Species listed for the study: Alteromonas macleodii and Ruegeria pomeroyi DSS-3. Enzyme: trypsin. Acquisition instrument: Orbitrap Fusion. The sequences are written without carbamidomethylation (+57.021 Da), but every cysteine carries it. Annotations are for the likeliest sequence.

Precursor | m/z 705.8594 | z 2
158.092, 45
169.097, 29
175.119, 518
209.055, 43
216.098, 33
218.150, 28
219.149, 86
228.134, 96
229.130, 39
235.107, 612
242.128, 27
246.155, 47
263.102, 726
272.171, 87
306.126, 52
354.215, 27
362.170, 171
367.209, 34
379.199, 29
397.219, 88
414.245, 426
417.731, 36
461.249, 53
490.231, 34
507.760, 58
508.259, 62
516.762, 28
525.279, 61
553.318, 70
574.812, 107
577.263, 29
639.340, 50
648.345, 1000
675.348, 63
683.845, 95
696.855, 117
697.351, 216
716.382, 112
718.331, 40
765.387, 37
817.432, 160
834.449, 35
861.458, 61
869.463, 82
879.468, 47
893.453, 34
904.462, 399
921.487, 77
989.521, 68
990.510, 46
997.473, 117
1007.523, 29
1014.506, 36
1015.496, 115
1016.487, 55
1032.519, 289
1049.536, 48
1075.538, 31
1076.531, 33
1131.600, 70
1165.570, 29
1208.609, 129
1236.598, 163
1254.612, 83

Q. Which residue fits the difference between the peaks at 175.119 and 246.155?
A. The residue matching the gap of 71.036 is alanine (A), residue mass 71.037.

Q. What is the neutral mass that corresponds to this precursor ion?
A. M = (m/z − 1.00728) × 2 = 1409.704 Da.

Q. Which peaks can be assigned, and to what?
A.
m/z 175.119: y1
m/z 246.155: y2
m/z 414.245: y4
m/z 367.209: y6^2+
m/z 834.449: y7
m/z 417.731: y7^2+
m/z 921.487: y8
m/z 461.249: y8^2+
m/z 1049.536: y9
m/z 525.279: y9^2+
m/z 574.812: y10^2+
m/z 648.345: y11^2+
m/z 263.102: b2
m/z 362.170: b3
m/z 490.231: b4
m/z 577.263: b5
m/z 997.473: b8
m/z 1165.570: b10
m/z 1236.598: b11
m/z 158.092: y1-17
m/z 229.130: y2-17
m/z 397.219: y4-17
m/z 553.318: y5-17
m/z 716.382: y6-17
m/z 817.432: y7-17
m/z 904.462: y8-17
m/z 1032.519: y9-17
m/z 516.762: y9-17^2+
m/z 1131.600: y10-17
m/z 639.340: y11-18^2+
m/z 235.107: a2
m/z 1208.609: a11
m/z 696.855: prec-18^2+
m/z 697.351: prec-17^2+
m/z 169.097: internal-PA
m/z 216.098: internal-QS
m/z 228.134: internal-VQ

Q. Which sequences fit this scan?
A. {"DFVQSTYRPAAR": "99%"}

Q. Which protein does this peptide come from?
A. Metallo-beta-lactamase family protein (SPO0683, Q5LVL7, Ruegeria pomeroyi), residues 238 to 249.

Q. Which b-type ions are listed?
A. b2, b3, b4, b5, b8, b10 and b11.